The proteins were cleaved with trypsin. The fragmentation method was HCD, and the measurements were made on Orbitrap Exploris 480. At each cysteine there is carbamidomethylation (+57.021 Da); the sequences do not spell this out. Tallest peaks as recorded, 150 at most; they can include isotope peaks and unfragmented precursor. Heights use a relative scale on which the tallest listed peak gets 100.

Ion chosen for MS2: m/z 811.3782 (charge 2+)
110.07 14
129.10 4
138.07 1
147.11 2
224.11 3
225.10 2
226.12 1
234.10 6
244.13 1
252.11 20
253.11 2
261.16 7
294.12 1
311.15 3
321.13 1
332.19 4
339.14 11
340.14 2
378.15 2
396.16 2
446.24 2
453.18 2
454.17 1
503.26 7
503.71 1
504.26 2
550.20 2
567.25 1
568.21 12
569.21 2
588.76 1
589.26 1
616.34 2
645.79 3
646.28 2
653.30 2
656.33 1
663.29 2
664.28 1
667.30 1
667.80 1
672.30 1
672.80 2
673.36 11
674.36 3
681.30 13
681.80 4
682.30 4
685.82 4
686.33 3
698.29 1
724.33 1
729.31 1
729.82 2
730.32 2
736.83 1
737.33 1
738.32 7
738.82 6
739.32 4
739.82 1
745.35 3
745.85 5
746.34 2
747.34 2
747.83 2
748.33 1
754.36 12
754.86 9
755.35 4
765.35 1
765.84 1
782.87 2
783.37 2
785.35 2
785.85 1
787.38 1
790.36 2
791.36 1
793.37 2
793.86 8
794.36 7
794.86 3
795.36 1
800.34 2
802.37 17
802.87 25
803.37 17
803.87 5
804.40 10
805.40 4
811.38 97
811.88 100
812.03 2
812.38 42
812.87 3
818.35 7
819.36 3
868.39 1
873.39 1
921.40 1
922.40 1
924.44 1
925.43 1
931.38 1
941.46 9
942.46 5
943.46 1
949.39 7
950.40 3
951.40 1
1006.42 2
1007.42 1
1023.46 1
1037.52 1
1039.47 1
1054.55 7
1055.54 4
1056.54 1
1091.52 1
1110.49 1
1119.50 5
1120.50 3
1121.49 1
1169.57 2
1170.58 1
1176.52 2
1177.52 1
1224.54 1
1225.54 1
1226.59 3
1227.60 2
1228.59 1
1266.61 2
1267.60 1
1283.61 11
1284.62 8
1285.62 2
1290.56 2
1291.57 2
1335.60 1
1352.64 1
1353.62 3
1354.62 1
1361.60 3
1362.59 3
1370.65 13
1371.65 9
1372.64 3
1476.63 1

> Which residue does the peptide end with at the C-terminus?
Lysine (K).

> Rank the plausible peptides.
GGHSGGDIHMGLGNANK
Probability: 99%

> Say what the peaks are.
110.07 = Imm-H | 129.10 = y_1-H2O | 147.11 = y_1 | 224.11 = a_3 | 225.10 = HS internal | 234.10 = b_3-H2O | 244.13 = y_2-NH3 | 252.11 = b_3 | 253.11 = b_3 13C | 261.16 = y_2 | 311.15 = a_4 | 321.13 = b_4-H2O | 332.19 = y_3 | 339.14 = b_4 | 340.14 = b_4 13C | 378.15 = b_5-H2O | 396.16 = b_5 | 446.24 = y_4 | 453.18 = b_6 | 503.26 = y_5 | 503.71 = b_11 2+ | 504.26 = y_5 13C | 550.20 = b_7-H2O | 568.21 = b_7 | 569.21 = b_7 13C | 588.76 = b_13 2+ | 589.26 = b_13 2+ 13C | 616.34 = y_6 | 645.79 = b_14 2+ | 646.28 = b_14 2+ 13C | 653.30 = a_8 | 656.33 = y_7-NH3 | 663.29 = b_8-H2O | 672.30 = b_15-H2O 2+ | 672.80 = b_15-H2O 2+ 13C | 673.36 = y_7 | 674.36 = y_7 13C | 681.30 = b_8 | 682.30 = b_8 13C | 685.82 = y_14 2+ | 686.33 = y_14 2+ 13C | 729.31 = b_16-H2O 2+ | 738.32 = b_16 2+ | 738.82 = b_16 2+ 13C | 739.32 = b_16 2+ 13C2 | 739.82 = b_16 2+ 13C3 | 745.35 = y_15-H2O 2+ | 745.85 = y_15-NH3 2+ | 754.36 = y_15 2+ | 754.86 = y_15 2+ 13C | 755.35 = y_15 2+ 13C2 | 782.87 = y_16 2+ | 783.37 = y_16 2+ 13C | 787.38 = y_8-NH3 | 800.34 = b_9-H2O | 802.37 = precursor-H2O 2+ | 802.87 = precursor-NH3 2+ | 803.37 = precursor-NH3 2+ 13C | 803.87 = precursor-NH3 2+ 13C2 | 804.40 = y_8 | 805.40 = y_8 13C | 811.38 = precursor 2+ | 811.88 = precursor 2+ 13C | 812.38 = precursor 2+ 13C2 | 812.87 = precursor 2+ 13C3 | 818.35 = b_9 | 819.36 = b_9 13C | 924.44 = y_9-NH3 | 931.38 = b_10-H2O | 941.46 = y_9 | 942.46 = y_9 13C | 943.46 = y_9 13C2 | 949.39 = b_10 | 950.40 = b_10 13C | 951.40 = b_10 13C2 | 1006.42 = b_11 | 1007.42 = b_11 13C | 1037.52 = y_10-NH3 | 1054.55 = y_10 | 1055.54 = y_10 13C | 1056.54 = y_10 13C2 | 1119.50 = b_12 | 1120.50 = b_12 13C | 1169.57 = y_11 | 1170.58 = y_11 13C | 1176.52 = b_13 | 1226.59 = y_12 | 1227.60 = y_12 13C | 1283.61 = y_13 | 1284.62 = y_13 13C | 1285.62 = y_13 13C2 | 1290.56 = b_14 | 1291.57 = b_14 13C | 1352.64 = y_14-H2O | 1353.62 = y_14-NH3 | 1354.62 = y_14-NH3 13C | 1361.60 = b_15 | 1370.65 = y_14 | 1371.65 = y_14 13C | 1372.64 = y_14 13C2

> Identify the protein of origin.
Cytosol non-specific dipeptidase (pepD_1, A0A6N2TBZ6, Bacteroides intestinalis), residues 212 to 228; the same sequence is also encoded elsewhere (other genes: 6).

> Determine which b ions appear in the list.
b3, b4, b5, b6, b7, b8, b9, b10, b11, b12, b13, b14, b15 and b16.